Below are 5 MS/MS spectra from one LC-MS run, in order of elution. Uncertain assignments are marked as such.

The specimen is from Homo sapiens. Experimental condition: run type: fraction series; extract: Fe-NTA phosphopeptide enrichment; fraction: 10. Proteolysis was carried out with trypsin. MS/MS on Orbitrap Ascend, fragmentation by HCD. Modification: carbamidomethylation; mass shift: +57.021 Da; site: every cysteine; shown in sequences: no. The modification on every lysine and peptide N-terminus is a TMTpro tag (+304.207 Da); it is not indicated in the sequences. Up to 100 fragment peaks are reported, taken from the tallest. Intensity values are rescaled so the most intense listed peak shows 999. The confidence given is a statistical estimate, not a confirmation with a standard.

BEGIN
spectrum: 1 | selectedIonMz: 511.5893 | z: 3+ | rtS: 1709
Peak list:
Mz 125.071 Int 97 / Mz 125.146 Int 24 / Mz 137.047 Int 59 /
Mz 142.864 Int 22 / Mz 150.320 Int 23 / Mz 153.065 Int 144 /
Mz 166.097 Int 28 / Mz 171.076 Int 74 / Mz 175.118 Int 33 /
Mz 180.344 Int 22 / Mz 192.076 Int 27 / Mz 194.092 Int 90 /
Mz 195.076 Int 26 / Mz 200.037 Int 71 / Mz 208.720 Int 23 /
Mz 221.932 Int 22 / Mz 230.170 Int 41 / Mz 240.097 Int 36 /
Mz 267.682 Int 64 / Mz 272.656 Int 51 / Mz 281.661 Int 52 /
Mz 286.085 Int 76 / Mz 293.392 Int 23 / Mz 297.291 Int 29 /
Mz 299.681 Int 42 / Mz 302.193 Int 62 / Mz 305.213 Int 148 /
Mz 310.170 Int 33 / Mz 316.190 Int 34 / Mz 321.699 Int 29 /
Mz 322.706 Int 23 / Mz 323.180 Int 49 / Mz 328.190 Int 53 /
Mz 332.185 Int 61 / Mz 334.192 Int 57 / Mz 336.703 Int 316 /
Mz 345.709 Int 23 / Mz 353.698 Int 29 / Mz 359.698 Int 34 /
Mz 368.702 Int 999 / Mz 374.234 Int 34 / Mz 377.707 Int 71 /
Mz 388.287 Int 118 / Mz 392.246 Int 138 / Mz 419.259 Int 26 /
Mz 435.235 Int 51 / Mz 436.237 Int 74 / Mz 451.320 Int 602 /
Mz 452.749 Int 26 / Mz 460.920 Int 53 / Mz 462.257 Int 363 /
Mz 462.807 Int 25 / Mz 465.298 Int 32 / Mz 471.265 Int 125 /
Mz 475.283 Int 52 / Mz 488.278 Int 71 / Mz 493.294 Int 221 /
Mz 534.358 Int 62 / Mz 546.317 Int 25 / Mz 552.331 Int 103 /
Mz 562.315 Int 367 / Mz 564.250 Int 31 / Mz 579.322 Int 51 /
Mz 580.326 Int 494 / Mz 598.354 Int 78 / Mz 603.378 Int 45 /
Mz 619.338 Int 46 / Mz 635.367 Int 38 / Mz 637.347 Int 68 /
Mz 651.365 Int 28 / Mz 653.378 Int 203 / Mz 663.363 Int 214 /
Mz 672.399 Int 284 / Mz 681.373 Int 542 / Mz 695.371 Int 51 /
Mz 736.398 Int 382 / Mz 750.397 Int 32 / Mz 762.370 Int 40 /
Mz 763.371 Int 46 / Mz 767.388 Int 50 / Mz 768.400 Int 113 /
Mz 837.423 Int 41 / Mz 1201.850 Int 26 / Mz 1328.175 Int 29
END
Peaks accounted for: 451.320 y1 +K, 598.354 y2 +M(ox), 299.681 y2 2+, 392.246 b1 +S, 493.294 b2 +T, 580.326 b3 +S, 681.373 b4 +T, 768.400 b5 +S, 534.358 y2-CH4SO, 267.682 y2-CH4SO 2+, 334.192 y3-H3PO4 2+, 377.707 y4-H3PO4 2+, 475.283 b2-H2O, 562.315 b3-H2O, 663.363 b4-H2O, 750.397 b5-H2O, 837.423 b6-H3PO4, 465.298 a2, 552.331 a3, 653.378 a4, 305.213 tag ion
Peptide matches:
1. STSTSS(ph)M(ox)K: high
Modifications: phosphorylation on S6 and oxidation on M7; Monoisotopic mass: 1531.7450 Da; Bonds covered: 7 of 7; Taxon: Homo sapiens

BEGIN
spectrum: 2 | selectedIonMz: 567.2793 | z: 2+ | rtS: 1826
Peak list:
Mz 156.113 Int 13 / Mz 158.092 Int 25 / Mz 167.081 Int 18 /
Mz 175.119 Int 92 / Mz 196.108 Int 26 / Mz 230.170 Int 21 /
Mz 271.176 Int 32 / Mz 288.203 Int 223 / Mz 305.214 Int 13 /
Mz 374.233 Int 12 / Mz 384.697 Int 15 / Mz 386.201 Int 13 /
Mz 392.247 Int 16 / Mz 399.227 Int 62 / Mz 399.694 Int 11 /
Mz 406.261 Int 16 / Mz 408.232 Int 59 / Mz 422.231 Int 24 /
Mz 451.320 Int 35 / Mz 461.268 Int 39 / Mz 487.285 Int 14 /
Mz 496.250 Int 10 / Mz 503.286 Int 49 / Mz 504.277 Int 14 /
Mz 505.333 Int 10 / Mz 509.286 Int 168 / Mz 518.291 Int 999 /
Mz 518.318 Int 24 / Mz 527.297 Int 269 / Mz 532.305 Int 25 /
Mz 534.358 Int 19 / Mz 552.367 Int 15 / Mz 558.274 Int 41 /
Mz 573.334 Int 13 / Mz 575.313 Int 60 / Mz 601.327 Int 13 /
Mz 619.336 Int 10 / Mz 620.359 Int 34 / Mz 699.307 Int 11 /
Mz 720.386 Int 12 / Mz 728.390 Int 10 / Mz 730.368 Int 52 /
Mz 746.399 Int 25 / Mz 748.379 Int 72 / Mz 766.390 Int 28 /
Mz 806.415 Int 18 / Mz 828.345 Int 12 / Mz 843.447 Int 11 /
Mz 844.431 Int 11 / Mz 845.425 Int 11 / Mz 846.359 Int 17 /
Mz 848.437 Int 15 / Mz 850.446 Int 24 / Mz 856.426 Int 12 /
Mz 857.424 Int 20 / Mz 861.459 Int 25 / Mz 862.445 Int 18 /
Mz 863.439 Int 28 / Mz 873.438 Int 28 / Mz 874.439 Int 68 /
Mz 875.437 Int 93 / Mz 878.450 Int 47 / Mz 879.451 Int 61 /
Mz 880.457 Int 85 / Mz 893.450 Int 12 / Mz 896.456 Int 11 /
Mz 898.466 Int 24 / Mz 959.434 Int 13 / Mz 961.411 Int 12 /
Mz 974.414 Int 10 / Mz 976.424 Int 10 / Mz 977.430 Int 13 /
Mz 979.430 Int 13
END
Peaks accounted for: 175.119 y1 +R, 288.203 y2 +L, 504.277 y4 +SE, 575.313 y5 +A, 392.247 b1 +S, 846.359 b5, 959.434 b6 +L, 158.092 y1-NH3, 271.176 y2-NH3, 461.268 b2-H3PO4, 532.305 b3-H3PO4, 619.336 b4-H3PO4, 699.307 b4-H2O, 748.379 b5-H3PO4, 828.345 b5-H2O, 861.459 b6-H3PO4, 518.291 precursor-H3PO4 2+, 558.274 precursor-H2O 2+, 305.214 tag ion
Peptide matches:
1. SS(ph)ASELR: fairly high
2. S(ph)SASELR: very low
Same sequence; the site is what is uncertain.
Modifications: phosphorylation on S2; Monoisotopic mass: 1132.5450 Da; Bonds covered: 5 of 6; Taxon: Homo sapiens

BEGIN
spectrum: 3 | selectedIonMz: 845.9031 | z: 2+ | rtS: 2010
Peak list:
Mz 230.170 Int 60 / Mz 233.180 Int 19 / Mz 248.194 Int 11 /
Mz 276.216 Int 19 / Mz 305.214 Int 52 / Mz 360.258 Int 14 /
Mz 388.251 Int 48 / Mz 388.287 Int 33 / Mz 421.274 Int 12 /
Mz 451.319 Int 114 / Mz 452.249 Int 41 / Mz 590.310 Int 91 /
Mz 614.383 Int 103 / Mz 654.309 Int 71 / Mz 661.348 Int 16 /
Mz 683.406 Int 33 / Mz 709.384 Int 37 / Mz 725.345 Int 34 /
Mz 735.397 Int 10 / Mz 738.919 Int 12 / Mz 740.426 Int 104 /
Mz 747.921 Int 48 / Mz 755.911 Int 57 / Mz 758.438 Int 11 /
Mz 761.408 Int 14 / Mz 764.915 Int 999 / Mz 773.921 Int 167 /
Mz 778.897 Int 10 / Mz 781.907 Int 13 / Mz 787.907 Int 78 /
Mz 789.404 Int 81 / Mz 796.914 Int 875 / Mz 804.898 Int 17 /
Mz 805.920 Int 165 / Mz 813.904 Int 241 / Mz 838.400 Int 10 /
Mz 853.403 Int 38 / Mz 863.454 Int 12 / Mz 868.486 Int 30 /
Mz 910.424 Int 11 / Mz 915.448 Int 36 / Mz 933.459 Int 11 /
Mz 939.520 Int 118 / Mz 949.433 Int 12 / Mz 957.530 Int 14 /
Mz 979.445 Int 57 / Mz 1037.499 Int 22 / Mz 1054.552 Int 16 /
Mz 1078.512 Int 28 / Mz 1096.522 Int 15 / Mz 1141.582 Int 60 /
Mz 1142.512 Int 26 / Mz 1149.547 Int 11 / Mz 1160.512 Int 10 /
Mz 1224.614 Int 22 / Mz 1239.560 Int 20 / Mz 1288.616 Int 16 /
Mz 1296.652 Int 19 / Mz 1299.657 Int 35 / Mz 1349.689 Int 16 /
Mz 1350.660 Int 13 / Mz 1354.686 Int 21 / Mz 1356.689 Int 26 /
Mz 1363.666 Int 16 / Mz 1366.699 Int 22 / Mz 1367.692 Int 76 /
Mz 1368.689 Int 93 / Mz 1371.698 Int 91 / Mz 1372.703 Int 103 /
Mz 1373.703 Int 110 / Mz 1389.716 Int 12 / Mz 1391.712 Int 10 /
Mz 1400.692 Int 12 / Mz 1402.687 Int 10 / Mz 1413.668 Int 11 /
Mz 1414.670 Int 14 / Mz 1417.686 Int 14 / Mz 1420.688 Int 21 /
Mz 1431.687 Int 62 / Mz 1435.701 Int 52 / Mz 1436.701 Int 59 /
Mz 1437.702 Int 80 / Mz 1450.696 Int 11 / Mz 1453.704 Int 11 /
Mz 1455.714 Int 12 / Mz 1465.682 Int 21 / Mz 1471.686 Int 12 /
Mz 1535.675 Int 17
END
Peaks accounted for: 451.319 y1 +K, 614.383 y2 +Y, 838.400 y4 +GS(ph), 1037.499 y6 +AQ, 1239.560 y8 +SD, 452.249 b1 +M(ox), 654.309 b3 +SD, 725.345 b4 +A, 853.403 b5 +Q, 910.424 b6 +G, 683.406 y3-H3PO4, 740.426 y4-H3PO4, 868.486 y5-H3PO4, 949.433 y5-NH3, 939.520 y6-H3PO4, 1054.552 y7-H3PO4, 1141.582 y8-H3PO4, 590.310 b3-CH4SO, 661.348 b4-CH4SO, 789.404 b5-CH4SO, 979.445 b7-H3PO4, 1142.512 b8-H3PO4, 796.914 precursor-H3PO4 2+, 813.904 precursor-CH4SO 2+, 305.214 tag ion
Peptide matches:
1. M(ox)SDAQGS(ph)YK: high
Modifications: oxidation on M1 and phosphorylation on S7; Monoisotopic mass: 1689.7930 Da; Bonds covered: 7 of 8; Taxon: Homo sapiens

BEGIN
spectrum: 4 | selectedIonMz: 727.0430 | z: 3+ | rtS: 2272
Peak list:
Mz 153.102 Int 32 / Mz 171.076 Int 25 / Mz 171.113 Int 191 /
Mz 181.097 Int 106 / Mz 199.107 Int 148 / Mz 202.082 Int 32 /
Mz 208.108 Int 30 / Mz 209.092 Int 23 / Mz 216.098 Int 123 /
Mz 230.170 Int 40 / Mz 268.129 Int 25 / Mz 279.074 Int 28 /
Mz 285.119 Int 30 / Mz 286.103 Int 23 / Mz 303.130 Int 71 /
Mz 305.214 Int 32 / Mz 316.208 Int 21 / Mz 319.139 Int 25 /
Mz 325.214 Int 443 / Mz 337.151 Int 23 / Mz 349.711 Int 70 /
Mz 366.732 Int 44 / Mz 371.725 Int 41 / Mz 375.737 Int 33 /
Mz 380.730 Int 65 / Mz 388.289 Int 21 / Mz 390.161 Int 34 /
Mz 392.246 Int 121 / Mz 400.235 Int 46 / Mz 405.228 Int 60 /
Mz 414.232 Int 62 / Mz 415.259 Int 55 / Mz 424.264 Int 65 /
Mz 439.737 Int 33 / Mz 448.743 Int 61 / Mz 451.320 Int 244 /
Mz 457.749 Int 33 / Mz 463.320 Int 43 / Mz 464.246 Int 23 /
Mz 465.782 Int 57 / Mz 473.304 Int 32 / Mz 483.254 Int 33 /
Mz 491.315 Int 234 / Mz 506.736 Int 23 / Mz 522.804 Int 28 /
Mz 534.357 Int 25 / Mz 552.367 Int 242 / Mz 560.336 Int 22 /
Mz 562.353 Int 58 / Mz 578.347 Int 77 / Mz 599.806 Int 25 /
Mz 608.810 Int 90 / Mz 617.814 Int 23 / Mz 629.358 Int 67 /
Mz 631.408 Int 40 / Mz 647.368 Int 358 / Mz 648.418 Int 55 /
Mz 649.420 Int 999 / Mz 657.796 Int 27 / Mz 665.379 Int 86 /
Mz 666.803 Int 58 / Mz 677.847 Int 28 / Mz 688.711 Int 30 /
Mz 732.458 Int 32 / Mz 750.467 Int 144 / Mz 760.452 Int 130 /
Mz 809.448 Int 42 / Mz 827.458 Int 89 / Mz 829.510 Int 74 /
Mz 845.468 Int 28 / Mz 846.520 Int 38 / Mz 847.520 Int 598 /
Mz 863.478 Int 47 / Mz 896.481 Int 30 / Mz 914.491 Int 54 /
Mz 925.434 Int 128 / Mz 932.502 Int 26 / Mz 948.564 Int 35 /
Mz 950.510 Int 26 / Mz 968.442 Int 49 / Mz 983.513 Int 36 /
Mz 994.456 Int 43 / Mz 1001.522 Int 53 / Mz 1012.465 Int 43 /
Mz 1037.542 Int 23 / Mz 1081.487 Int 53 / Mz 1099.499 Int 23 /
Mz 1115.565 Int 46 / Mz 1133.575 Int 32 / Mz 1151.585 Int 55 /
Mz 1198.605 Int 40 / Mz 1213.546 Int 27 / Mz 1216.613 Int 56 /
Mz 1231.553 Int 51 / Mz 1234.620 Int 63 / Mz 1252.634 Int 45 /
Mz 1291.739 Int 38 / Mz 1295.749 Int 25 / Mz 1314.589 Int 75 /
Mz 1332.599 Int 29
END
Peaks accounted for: 451.320 y1 +K, 552.367 y2 +T, 649.420 y3 +P, 325.214 y3 2+, 750.467 y4 +T, 375.737 y4 2+, 847.520 y5 +P, 424.264 y5 2+, 392.246 b1 +S, 491.315 b2 +V, 578.347 b3 +S, 665.379 b4 +S, 863.478 b6 +PT, 950.510 b7 +S, 1037.542 b8 +S, 1151.585 b9 +N, 1332.599 b10 +T(ph), 534.357 y2-H2O, 631.408 y3-H2O, 316.208 y3-H2O 2+, 732.458 y4-H2O, 366.732 y4-H2O 2+, 829.510 y5-H2O, 415.259 y5-H2O 2+, 465.782 y6-H3PO4 2+, 522.804 y7-H3PO4 2+, 473.304 b2-H2O, 560.336 b3-H2O, 647.368 b4-H2O, 845.468 b6-H2O, 932.502 b7-H2O, 1133.575 b9-H2O, 1234.620 b10-H3PO4, 1314.589 b10-H2O, 463.320 a2, 171.113 int. PT-CO, 181.097 int. PT-H2O, 199.107 int. PT, 202.082 int. SN, 279.074 int. T(ph)P, 390.161 int. TSSN, 305.214 tag ion
Peptide matches:
1. SVSSPTSSNT(ph)PTPTK: very low
2. SVSSPTSS(ph)NTPTPTK: very low
3. SVSSPTS(ph)SNTPTPTK: very low
4. SVSS(ph)PTSSNTPTPTK: very low
Same sequence; the site is what is uncertain.
Taxon: Homo sapiens

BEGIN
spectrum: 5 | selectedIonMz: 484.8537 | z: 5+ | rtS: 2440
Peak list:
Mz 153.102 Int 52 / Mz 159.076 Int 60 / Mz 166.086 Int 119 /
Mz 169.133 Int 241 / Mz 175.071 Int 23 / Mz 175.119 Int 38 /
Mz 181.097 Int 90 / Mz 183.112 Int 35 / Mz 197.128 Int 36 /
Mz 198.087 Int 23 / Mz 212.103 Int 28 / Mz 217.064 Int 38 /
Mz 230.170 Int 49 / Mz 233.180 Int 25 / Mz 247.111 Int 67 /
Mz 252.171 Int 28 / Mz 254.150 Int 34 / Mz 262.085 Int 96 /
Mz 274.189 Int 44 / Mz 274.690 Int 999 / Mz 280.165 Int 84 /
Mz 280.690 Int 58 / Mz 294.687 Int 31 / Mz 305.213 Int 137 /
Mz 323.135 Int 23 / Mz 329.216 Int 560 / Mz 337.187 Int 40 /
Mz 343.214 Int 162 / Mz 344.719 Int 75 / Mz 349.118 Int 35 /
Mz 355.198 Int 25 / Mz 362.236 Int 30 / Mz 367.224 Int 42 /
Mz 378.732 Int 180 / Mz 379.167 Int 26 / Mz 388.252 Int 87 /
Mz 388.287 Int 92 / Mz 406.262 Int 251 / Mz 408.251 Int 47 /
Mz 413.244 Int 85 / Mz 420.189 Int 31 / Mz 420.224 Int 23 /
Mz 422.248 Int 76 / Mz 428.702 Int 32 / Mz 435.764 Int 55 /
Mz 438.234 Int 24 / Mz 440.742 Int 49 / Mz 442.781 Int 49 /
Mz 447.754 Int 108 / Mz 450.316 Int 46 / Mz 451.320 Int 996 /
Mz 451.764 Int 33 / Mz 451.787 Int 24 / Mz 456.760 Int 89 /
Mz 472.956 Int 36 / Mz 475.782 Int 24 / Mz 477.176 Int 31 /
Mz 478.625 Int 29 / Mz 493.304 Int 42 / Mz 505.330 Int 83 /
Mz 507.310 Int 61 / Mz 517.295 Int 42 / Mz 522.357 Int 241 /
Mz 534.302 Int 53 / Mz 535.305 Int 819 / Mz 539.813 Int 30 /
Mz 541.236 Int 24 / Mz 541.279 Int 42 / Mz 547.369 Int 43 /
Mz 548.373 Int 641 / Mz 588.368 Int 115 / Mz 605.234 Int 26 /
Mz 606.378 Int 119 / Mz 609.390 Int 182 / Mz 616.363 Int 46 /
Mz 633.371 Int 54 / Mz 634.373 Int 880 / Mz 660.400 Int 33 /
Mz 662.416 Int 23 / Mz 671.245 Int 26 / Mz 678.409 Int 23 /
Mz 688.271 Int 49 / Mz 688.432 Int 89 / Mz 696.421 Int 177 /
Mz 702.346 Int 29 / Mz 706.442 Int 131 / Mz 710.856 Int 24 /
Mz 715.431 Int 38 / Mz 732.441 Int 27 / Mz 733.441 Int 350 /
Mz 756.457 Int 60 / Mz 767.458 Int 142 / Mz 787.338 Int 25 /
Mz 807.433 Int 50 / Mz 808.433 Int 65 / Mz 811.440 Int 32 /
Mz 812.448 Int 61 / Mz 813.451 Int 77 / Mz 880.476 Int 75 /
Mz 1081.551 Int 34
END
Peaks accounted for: 451.320 y1 +K, 548.373 y2 +P, 274.690 y2 2+, 706.442 y4 +GT, 451.787 y6 2+ +PV, 406.262 b1 +T, 535.305 b2 +E, 634.373 b3 +V, 733.441 b4 +V, 880.476 b5 +M(ox), 1081.551 b7 +NS, 688.432 y4-H2O, 344.719 y4-H2O 2+, 442.781 y6-H2O 2+, 493.304 y7-H3PO4 2+, 517.295 b2-H2O, 616.363 b3-H2O, 715.431 b4-H2O, 507.310 a2, 606.378 a3, 159.076 int. GT, 169.133 int. PV-CO, 197.128 int. PV, 247.111 int. VM(ox), 254.150 int. PVG, 262.085 int. M(ox)N, 349.118 int. M(ox)NS, 355.198 int. PVGT, 477.176 int. M(ox)NSQ, 305.213 tag ion
Peptide matches:
1. TEVVM(ox)NSQQT(ph)PVGTPK: high
Modifications: oxidation on M5 and phosphorylation on T10; Monoisotopic mass: 2419.2315 Da; Bonds covered: 10 of 15; Taxon: Homo sapiens